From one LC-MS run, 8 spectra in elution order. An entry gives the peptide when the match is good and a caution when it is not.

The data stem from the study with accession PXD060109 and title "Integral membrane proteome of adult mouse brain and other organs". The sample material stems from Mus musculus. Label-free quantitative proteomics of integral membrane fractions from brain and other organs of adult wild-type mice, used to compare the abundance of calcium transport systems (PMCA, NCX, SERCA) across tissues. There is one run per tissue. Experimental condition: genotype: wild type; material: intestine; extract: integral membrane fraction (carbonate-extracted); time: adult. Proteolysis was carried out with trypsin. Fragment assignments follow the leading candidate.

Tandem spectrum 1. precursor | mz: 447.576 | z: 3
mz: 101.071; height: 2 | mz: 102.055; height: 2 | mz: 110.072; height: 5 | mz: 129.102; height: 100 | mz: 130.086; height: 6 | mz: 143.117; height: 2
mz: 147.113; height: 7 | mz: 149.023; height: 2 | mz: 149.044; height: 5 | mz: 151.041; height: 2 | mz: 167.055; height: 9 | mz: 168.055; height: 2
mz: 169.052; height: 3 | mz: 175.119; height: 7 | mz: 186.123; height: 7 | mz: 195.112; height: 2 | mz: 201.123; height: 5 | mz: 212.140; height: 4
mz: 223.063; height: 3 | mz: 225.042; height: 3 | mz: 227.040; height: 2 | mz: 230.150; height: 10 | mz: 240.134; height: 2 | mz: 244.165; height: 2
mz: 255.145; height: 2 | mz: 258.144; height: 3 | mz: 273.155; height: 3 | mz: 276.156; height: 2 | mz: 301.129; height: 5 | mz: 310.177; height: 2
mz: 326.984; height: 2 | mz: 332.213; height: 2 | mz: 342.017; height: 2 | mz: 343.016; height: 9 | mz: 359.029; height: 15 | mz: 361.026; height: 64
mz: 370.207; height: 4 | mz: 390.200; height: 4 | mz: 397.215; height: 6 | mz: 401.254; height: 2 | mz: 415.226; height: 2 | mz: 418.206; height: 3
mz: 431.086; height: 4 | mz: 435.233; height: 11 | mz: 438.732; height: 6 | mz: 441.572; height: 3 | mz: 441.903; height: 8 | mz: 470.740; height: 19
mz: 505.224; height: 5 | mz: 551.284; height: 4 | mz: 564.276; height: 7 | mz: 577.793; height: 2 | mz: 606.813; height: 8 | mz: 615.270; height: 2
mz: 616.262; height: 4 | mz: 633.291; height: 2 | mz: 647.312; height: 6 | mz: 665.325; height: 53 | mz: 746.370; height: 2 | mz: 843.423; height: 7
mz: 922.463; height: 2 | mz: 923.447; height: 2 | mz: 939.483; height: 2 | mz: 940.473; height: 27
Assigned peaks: 147.113: y1 | 276.156: y2 | 390.200: y3 | 505.224: y4 | 633.291: y5 | 746.370: y6 | 843.423: y7 | 940.473: y8 | 470.740: y8(2+) | 606.813: y11(2+) | 273.155: b3 | 401.254: b4 | 129.102: y1-18 | 130.086: y1-17 | 258.144: y2-18 | 615.270: y5-18 | 616.262: y5-17 | 922.463: y8-18 | 923.447: y8-17 | 255.145: b3-18 | 441.572: precursor-18(3+) | 441.903: precursor-17(3+) | 370.207: SGKP internal | 551.284: PPLQN(deam) internal | 665.325: PPLQN(deam)N internal | 101.071: imm(Q) | 102.055: imm(E)
Ranked matches:
  KSGKPPLQN(deam)NEK (prob. 90%)
  KSGKPPLQNN(deam)EK (prob. 10%)
Bond coverage: 10 of 11; Protein's organism: Mus musculus; Order not shown by the fragments: S2-G3

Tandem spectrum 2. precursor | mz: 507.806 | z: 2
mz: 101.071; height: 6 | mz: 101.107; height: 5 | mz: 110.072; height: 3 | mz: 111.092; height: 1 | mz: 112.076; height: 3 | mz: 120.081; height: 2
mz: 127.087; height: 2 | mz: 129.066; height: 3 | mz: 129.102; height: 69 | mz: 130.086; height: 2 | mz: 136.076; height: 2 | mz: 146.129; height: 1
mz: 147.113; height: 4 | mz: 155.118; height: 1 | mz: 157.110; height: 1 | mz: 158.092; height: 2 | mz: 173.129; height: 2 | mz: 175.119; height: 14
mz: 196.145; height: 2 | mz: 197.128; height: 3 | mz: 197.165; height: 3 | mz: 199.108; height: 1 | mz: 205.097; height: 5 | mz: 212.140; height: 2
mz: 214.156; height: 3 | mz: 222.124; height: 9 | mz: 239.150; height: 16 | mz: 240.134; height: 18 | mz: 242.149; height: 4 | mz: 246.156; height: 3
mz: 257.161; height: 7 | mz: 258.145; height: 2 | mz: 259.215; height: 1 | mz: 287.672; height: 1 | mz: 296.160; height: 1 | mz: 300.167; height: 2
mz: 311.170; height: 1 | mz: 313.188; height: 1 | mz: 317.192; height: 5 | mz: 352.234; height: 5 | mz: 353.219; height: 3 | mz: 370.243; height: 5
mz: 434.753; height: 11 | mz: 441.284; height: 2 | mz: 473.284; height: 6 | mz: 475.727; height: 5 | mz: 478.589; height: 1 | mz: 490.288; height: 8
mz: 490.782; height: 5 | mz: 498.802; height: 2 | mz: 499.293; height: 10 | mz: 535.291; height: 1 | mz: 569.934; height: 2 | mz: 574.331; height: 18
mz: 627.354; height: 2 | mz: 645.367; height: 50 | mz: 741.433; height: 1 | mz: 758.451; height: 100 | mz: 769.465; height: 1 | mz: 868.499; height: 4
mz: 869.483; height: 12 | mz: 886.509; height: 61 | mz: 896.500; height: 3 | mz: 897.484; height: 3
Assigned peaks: 175.119: y1 | 246.156: y2 | 317.192: y3 | 473.284: y4 | 574.331: y5 | 287.672: y5(2+) | 645.367: y6 | 758.451: y7 | 886.509: y8 | 257.161: b2 | 370.243: b3 | 441.284: b4 | 769.465: b7 | 157.110: y1-18 | 158.092: y1-17 | 300.167: y3-17 | 627.354: y6-18 | 741.433: y7-17 | 868.499: y8-18 | 869.483: y8-17 | 434.753: y8-18(2+) | 239.150: b2-18 | 240.134: b2-17 | 352.234: b3-18 | 353.219: b3-17 | 212.140: b4-18(2+) | 101.107: a1 | 498.802: precursor-18(2+) | 499.293: precursor-17(2+) | 214.156: QL-28 internal | 242.149: QL internal | 258.145: TK(fo) internal | 313.188: QLA internal | 101.071: imm(Q)
Ranked matches:
  KQLATK(fo)AAR (prob. 85%)
Bond coverage: 8 of 8; Order not shown by the fragments: none

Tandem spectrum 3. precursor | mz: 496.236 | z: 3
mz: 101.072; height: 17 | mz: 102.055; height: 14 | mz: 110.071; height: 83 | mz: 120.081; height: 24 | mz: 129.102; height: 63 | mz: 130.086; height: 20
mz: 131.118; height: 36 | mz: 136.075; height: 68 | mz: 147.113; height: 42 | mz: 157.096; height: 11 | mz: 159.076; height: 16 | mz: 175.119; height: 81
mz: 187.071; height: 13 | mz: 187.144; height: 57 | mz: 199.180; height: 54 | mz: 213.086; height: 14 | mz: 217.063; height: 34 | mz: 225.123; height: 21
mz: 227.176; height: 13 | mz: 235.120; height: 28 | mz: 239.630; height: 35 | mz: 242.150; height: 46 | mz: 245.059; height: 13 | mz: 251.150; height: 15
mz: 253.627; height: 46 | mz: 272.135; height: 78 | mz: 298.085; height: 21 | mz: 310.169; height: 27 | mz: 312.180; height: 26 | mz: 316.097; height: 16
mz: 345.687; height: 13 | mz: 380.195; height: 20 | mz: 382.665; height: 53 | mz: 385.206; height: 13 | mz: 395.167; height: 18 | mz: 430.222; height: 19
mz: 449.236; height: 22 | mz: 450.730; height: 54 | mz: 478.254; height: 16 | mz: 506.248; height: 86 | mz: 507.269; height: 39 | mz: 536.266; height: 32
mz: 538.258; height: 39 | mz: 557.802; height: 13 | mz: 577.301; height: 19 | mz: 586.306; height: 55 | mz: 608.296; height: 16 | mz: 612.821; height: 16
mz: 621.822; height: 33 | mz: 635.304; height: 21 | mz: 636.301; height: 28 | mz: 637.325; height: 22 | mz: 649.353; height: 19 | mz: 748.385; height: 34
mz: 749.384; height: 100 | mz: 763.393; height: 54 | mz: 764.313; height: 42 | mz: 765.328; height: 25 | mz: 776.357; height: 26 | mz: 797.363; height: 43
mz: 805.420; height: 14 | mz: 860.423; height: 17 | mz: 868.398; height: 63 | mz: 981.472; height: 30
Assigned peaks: 175.119: y1 | 312.180: y2 | 449.236: y3 | 225.123: y3(2+) | 536.266: y4 | 649.353: y5 | 763.393: y6 | 450.730: y7(2+) | 507.269: y8(2+) | 557.802: y9(2+) | 586.306: y10(2+) | 621.822: y11(2+) | 245.059: b2 | 316.097: b3 | 577.301: y10-18(2+) | 612.821: y11-18(2+) | 298.085: b3-18 | 217.063: a2 | 110.071: imm(H)
Ranked matches:
  C(pyrocam)TAGTLHNLSHHR (prob. 75%)

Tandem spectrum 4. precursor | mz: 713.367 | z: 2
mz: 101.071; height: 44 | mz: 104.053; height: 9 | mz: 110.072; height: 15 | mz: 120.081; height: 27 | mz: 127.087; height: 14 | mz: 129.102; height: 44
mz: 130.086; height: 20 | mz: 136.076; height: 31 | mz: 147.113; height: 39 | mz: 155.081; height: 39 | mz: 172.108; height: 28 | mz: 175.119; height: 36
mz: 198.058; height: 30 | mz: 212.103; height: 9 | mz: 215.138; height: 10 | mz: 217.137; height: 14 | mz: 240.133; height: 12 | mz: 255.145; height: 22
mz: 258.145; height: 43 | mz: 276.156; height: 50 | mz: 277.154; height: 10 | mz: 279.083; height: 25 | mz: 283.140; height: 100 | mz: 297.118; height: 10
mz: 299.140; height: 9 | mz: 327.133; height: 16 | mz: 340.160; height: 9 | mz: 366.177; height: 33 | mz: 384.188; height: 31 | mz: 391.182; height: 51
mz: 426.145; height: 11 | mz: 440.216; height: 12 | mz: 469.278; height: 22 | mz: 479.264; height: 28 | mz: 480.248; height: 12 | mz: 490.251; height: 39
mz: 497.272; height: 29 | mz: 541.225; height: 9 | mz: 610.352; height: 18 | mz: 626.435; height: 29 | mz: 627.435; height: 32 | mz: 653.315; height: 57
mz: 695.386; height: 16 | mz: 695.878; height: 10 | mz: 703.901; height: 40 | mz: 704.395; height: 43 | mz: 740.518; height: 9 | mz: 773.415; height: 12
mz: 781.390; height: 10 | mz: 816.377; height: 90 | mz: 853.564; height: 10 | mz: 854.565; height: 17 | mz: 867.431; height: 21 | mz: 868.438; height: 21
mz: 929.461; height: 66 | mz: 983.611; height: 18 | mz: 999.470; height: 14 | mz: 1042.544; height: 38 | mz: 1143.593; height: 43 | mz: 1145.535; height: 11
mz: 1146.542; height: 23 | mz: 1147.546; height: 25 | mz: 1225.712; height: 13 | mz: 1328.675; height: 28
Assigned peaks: 147.113: y1 | 276.156: y2 | 391.182: y3 | 490.251: y4 | 653.315: y5 | 816.377: y6 | 929.461: y7 | 1042.544: y8 | 1143.593: y9 | 1328.675: y11 | 155.081: b2 | 283.140: b3 | 384.188: b4 | 497.272: b5 | 610.352: b6 | 773.415: b7 | 129.102: y1-18 | 130.086: y1-17 | 258.145: y2-18 | 366.177: b4-18 | 479.264: b5-18 | 480.248: b5-17 | 127.087: a2 | 255.145: a3 | 469.278: a5 | 215.138: TL internal | 277.154: IY internal | 299.140: YY-28 internal | 327.133: YY internal | 440.216: IYY internal | 541.225: YYVD internal | 101.071: imm(Q) | 136.076: imm(Y)
Ranked matches:
  PGQTLIYYVDEK (prob. 99%)
Bond coverage: 11 of 11; Order not shown by the fragments: none

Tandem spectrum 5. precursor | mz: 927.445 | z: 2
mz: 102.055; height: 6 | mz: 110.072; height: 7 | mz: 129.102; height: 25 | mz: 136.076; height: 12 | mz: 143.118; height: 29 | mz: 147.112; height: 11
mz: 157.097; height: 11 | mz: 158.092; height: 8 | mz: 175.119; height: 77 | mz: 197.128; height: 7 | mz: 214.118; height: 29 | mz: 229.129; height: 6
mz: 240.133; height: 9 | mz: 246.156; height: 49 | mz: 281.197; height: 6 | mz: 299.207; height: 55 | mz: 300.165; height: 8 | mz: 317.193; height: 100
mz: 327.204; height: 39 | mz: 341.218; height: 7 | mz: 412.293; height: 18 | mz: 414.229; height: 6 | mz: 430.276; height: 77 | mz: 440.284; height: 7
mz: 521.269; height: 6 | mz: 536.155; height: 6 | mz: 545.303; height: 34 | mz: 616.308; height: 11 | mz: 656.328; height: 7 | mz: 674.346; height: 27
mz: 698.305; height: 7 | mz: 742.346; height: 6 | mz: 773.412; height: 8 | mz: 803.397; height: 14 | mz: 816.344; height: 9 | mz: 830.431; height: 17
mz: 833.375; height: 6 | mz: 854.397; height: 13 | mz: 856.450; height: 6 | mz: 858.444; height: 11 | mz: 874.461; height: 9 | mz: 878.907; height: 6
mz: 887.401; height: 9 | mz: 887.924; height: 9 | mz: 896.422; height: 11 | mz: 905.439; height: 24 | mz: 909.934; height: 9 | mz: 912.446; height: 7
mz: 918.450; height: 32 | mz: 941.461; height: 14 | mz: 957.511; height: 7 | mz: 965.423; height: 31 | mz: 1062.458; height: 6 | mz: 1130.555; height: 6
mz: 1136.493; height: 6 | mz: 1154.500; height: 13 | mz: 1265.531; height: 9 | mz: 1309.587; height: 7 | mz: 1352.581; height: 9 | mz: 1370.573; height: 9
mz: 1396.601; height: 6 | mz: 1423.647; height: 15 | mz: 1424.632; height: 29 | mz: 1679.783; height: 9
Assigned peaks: 175.119: y1 | 246.156: y2 | 317.193: y3 | 430.276: y4 | 545.303: y5 | 674.346: y6 | 773.412: y7 | 874.461: y8 | 157.097: b2 | 214.118: b3 | 327.204: b4 | 440.284: b5 | 1309.587: b13 | 1679.783: b17 | 158.092: y1-17 | 229.129: y2-17 | 300.165: y3-17 | 856.450: y8-18 | 1396.601: y13-18 | 833.375: b9-18 | 129.102: a2 | 299.207: a4 | 412.293: a5 | 102.055: imm(E)
Ranked matches:
  GVGIISEGNETVEDIAAR with an aluminium ion in place of three protons (+23.958 Da); the site is not settled (prob. 90%)

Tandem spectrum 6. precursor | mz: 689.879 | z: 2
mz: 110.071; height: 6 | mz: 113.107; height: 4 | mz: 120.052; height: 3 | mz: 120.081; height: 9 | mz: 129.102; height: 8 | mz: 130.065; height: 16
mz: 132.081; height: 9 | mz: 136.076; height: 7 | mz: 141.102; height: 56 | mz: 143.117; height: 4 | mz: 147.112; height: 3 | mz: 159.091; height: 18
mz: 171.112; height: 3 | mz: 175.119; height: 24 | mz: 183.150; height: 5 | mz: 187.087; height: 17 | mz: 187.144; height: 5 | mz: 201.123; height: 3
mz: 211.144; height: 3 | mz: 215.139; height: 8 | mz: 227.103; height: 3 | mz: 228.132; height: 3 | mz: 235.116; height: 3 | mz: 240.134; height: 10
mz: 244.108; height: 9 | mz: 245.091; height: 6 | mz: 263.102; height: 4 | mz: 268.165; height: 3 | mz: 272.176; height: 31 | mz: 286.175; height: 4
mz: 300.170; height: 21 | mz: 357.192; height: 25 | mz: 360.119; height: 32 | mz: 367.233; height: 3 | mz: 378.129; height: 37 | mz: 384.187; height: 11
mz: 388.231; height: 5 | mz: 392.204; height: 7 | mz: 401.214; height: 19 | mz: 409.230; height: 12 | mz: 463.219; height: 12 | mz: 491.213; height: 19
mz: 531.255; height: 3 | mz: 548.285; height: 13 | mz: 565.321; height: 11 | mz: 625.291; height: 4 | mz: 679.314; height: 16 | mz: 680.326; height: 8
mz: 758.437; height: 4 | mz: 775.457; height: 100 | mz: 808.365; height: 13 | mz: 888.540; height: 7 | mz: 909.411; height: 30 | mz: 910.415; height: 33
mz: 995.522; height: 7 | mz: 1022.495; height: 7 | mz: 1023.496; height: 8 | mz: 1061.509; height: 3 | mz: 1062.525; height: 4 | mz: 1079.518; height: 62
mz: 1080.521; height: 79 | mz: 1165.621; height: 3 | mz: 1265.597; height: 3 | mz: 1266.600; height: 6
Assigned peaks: 175.119: y1 | 409.230: y3 | 565.321: y5 | 775.457: y7 | 388.231: y7(2+) | 888.540: y8 | 263.102: b2 | 378.129: b3 | 491.213: b4 | 392.204: y3-17 | 758.437: y7-17 | 245.091: b2-18 | 360.119: b3-18 | 463.219: a4 | 268.165: PIG internal | 367.233: PIGV internal | 110.071: imm(H) | 120.081: imm(F)
Ranked matches:
  (fo)-FSDLIPIGVPHR (prob. 70%)
  FS(fo)DLIPIGVPHR (prob. 20%)
Protein's organism: Mus musculus

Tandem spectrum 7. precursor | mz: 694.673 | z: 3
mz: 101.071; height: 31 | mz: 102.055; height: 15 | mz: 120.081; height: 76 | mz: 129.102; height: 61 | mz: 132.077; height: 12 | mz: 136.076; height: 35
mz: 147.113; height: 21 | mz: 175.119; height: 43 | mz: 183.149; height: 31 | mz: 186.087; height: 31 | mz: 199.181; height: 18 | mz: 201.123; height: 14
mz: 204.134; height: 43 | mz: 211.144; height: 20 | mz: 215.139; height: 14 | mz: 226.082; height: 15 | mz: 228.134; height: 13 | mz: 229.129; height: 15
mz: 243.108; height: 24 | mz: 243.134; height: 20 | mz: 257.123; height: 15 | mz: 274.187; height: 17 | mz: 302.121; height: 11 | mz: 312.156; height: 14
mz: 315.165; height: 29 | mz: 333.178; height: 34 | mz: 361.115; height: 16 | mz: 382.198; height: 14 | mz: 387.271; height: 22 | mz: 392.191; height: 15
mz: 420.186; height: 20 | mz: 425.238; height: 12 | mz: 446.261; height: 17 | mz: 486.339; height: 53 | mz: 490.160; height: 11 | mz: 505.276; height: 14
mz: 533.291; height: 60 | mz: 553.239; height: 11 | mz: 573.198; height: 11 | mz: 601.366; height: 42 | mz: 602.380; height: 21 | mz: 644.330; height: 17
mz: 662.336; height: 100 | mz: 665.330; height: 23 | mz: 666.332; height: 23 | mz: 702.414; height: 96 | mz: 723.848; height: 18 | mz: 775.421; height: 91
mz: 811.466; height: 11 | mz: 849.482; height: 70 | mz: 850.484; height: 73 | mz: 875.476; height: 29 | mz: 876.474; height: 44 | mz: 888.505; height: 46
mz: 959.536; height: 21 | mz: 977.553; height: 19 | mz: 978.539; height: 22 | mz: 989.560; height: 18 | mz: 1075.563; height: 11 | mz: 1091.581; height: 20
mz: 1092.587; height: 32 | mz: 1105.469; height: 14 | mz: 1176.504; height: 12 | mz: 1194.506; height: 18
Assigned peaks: 147.113: y1 | 204.134: y2 | 333.178: y3 | 446.261: y4 | 533.291: y5 | 662.336: y6 | 775.421: y7 | 888.505: y8 | 959.536: y9 | 186.087: b3 | 257.123: b4 | 420.186: b5 | 1194.506: b12 | 129.102: y1-18 | 315.165: y3-18 | 644.330: y6-18 | 1105.469: b11-18 | 1176.504: b12-18 | 101.071: a2 | 229.129: a4 | 392.191: a5 | 361.115: C(pam)GE internal | 490.160: C(pam)GEE internal | 102.055: imm(E) | 136.076: imm(Y)
Ranked matches:
  GAGAYIC(pam)GEETALIESIEGK (prob. 65%)

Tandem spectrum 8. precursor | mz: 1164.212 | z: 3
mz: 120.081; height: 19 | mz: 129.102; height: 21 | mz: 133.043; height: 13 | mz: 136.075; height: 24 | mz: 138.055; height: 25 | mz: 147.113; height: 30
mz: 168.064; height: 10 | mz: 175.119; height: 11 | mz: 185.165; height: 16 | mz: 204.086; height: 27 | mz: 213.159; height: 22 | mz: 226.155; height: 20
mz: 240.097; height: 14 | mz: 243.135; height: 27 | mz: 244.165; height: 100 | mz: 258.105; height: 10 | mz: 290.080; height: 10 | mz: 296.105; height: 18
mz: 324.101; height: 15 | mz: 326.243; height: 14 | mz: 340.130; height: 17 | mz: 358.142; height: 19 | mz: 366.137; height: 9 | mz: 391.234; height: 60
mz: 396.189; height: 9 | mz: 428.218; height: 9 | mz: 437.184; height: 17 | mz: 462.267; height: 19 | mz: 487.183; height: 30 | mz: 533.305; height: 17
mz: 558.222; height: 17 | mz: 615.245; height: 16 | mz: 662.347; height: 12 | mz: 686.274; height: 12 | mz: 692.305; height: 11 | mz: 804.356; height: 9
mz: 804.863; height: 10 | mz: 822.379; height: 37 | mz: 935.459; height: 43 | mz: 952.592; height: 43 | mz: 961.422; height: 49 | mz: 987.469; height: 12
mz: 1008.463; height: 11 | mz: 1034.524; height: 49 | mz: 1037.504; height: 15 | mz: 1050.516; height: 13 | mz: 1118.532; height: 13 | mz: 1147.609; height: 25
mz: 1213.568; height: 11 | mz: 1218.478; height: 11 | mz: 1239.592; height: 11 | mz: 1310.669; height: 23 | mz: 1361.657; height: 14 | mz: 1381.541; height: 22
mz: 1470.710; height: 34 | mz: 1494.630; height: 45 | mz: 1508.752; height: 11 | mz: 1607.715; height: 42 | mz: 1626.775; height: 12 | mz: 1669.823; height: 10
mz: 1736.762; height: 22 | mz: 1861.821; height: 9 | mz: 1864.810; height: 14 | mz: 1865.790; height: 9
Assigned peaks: 147.113: y1 | 244.165: y2 | 391.234: y3 | 462.267: y4 | 533.305: y5 | 662.347: y6 | 822.379: y7 | 935.459: y8 | 1034.524: y9 | 1147.609: y10 | 1310.669: y11 | 1470.710: y12 | 1626.775: y14 | 358.142: b3 | 487.183: b4 | 558.222: b5 | 615.245: b6 | 686.274: b7 | 1218.478: b11 | 1381.541: b12 | 1494.630: b13 | 1607.715: b14 | 804.356: b14(2+) | 1736.762: b15 | 1864.810: b16 | 961.422: b17(2+) | 129.102: y1-18 | 226.155: y2-18 | 340.130: b3-18 | 185.165: LV-28 internal | 213.159: LV internal | 240.097: EQ-18 internal | 243.135: LE internal | 258.105: EQ internal | 290.080: C(cam)E internal | 296.105: C(cam)Y-28 internal | 324.101: C(cam)Y internal | 326.243: LVL internal | 437.184: C(cam)YL internal | 120.081: imm(F) | 133.043: imm(C(cam)) | 136.075: imm(Y) | 804.863: b14(2+) isotope
Ranked matches:
  C(pyrocam)TLEAGAM(ox)TFHYIIEQGVC(cam)YLVLC(cam)EAAFPK (prob. 70%)